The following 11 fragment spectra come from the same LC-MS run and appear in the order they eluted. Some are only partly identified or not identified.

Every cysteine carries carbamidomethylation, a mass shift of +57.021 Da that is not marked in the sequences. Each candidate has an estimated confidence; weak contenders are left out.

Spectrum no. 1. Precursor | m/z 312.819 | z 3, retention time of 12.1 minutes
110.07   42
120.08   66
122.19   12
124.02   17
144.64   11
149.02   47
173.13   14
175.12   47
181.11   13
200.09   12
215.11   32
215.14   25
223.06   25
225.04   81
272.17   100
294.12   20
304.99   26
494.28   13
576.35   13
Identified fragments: 272.17 y2, 120.08 immonium F, 175.12 y1, 110.07 immonium H, 181.11 a2
Proposed sequence: HAHGFDPR
Certainty: fairly high
Molecular formula: C41H57N15O11 | Share of listed intensity explained: 44% | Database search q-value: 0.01

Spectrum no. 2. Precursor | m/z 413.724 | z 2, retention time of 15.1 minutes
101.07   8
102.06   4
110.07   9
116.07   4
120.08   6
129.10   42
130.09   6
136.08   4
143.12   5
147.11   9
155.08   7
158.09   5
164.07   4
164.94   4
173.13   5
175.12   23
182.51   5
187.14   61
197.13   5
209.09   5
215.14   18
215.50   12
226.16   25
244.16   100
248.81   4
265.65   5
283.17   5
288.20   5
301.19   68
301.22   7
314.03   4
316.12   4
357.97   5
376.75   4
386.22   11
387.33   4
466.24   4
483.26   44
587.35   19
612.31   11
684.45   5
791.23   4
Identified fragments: 187.14 a2, 483.26 y4, 175.12 y1, 215.14 b2, 612.31 y5, 386.22 y3, 158.09 y1-NH3, 197.13 b2-H2O, 466.24 y4-NH3, 102.06 immonium E
Proposed sequence: TLEPPNR
Certainty: high
Molecular formula: C35H59N11O12 | Share of listed intensity explained: 32% | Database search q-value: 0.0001 | Protein's organism: Mycobacterium tuberculosis

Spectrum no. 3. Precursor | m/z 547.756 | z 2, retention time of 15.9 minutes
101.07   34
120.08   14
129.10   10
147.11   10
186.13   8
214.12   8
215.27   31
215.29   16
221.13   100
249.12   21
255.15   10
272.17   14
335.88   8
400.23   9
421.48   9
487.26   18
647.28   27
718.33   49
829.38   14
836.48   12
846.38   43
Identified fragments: 221.13 a2, 718.33 y7, 846.38 y8, 647.28 y6, 249.12 b2, 487.26 y5, 120.08 immonium F, 272.17 y2, 255.15 y2-NH3, 400.23 y4
Proposed sequence: TFQACSGAPR
Certainty: high
Molecular formula: C45H71N15O15S | Share of listed intensity explained: 65% | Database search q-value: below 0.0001 | Protein's organism: Mycobacterium tuberculosis

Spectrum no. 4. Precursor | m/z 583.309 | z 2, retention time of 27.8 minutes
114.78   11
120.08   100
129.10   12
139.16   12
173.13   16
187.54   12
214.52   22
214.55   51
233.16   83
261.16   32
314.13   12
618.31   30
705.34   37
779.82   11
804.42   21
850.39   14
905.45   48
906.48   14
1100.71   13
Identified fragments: 120.08 immonium F, 233.16 a2, 905.45 y9, 705.34 y7, 261.16 b2, 618.31 y6, 804.42 y8, 129.10 y1-H2O
Proposed sequence: FLTVSPSSEAK
Certainty: fairly high
Molecular formula: C52H84N12O18 | Share of listed intensity explained: 66% | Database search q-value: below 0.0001 | Protein's organism: Mycobacterium tuberculosis

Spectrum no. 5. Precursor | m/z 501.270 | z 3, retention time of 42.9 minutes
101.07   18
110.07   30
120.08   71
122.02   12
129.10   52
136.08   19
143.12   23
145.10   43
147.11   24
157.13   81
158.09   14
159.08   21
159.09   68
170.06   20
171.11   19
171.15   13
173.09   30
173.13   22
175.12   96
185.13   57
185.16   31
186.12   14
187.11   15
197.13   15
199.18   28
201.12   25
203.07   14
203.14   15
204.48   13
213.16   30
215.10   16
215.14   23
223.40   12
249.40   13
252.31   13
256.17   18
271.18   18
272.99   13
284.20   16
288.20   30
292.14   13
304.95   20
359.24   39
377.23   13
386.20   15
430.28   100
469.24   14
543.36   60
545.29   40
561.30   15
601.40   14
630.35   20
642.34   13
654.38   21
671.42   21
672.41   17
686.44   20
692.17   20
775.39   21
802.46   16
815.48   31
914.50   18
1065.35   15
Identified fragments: 430.28 y4, 175.12 y1, 543.36 y5, 145.10 a2, 359.24 y3, 173.09 b2, 288.20 y2, 671.42 y6, 101.07 immonium Q, 271.18 y2-NH3, 469.24 b6-H2O, 158.09 y1-NH3
Proposed sequence: TAGGSLASDAQLAALR
Certainty: fairly high
Molecular formula: C62H108N20O23 | Share of listed intensity explained: 29% | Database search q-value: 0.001 | Protein's organism: Mycobacterium tuberculosis

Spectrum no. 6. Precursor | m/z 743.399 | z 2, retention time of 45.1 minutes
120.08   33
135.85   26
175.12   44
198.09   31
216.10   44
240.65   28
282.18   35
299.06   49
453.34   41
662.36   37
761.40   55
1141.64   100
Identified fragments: 1141.64 y11, 761.40 y7, 175.12 y1, 216.10 b2, 662.36 y6, 282.18 int(PAL), 198.09 b2-H2O
Proposed sequence: NTEPALVVTSDALR
Certainty: fairly high
Molecular formula: C63H108N18O23 | Share of listed intensity explained: 66% | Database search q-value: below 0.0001 | Protein's organism: Mycobacterium tuberculosis

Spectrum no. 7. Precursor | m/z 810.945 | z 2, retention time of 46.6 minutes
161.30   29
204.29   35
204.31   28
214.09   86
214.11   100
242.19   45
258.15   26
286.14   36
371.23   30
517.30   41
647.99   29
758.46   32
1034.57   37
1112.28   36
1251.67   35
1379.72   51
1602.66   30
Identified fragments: 1379.72 y11, 242.19 b2, 517.30 y4, 1034.57 y8, 371.23 b3, 258.15 y2-H2O
Proposed sequence: IKESEYLLQLQEK
Certainty: fairly high
Molecular formula: C73H121N17O24 | Share of listed intensity explained: 33% | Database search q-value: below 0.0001 | Protein's organism: Mycobacterium tuberculosis

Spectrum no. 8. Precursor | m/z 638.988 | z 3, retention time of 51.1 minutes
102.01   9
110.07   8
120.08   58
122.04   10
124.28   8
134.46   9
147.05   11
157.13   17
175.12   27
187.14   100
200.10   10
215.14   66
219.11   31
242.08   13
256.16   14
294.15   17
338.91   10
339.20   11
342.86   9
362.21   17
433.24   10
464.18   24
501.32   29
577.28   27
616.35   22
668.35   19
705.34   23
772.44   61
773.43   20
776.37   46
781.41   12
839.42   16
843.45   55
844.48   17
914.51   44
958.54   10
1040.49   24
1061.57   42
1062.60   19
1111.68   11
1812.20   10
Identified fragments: 120.08 immonium F, 776.37 y6, 577.28 y4, 175.12 y1, 464.18 y3, 705.34 y5, 668.35 b6, 294.15 b3, 110.07 immonium H
Proposed sequence: VGHINFLGSDVAQLCER
Certainty: fairly high
Molecular formula: C82H131N25O26S | Share of listed intensity explained: 25% | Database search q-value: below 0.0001 | Protein's organism: Mycobacterium tuberculosis
Looks chimeric with: TLFAAGVDAAALR [z=2] - 215.14 b2, 362.21 b3, 501.32 y5, 914.51 y10, 1061.57 y11

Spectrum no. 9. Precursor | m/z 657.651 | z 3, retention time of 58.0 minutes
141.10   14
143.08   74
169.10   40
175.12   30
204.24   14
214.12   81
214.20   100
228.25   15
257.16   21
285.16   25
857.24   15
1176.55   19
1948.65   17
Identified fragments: 214.12 b3, 143.08 b2, 175.12 y1, 285.16 b4, 257.16 a4, 1176.55 y10-NH3
Proposed sequence: AAAAAYCVADESIEAFRR
Certainty: low

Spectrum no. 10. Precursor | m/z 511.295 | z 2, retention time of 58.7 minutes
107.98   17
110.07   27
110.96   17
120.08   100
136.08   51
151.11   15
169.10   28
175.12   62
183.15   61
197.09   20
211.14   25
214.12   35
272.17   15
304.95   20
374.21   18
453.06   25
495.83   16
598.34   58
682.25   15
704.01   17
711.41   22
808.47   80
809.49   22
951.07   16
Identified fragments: 120.08 immonium F, 808.47 y6, 175.12 y1, 183.15 int(PL-CO), 598.34 y4, 136.08 immonium Y, 214.12 b2, 211.14 int(PL), 711.41 y5, 197.09 b2-NH3, 374.21 int(PLY)
Proposed sequence: VNPLYFLR
Certainty: high
Molecular formula: C50H76N12O11 | Share of listed intensity explained: 68% | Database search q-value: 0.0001 | Protein's organism: Mycobacterium tuberculosis

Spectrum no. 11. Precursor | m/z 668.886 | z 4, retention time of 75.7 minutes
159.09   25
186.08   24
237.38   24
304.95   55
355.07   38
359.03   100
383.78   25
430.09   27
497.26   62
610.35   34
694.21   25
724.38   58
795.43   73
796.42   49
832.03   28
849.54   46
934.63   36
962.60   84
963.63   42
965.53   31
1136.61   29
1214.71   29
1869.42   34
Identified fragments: 962.60 b10, 795.43 y7, 497.26 y4, 724.38 y6, 849.54 b9, 934.63 a10, 610.35 y5, 965.53 y9, 1136.61 y11
Proposed sequence: IAGRPAAVLLHLGPGLGNGLANLHNAR
Certainty: fairly high
Molecular formula: C118H198N40O31 | Share of listed intensity explained: 46% | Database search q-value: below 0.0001 | Protein's organism: Mycobacterium tuberculosis

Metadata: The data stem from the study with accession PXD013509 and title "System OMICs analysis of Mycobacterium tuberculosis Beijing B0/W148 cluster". Sampled organism(s): Mycobacterium tuberculosis. Cells grown statically in Middlebrook 7H9 with OADC, bead-beating lysis, SDS/DTT, 1D SDS-PAGE, in-gel trypsin digestion (fractionated or total load), C18 cleanup; nano-LC C18 with Q Exactive HF, data-dependent top-25 HCD. Recorded for this sample: material: cells; medium: Middlebrook 7H9 with OADC; extract: whole-cell lysate, in-gel trypsin digest. Digestion of the proteins employed trypsin.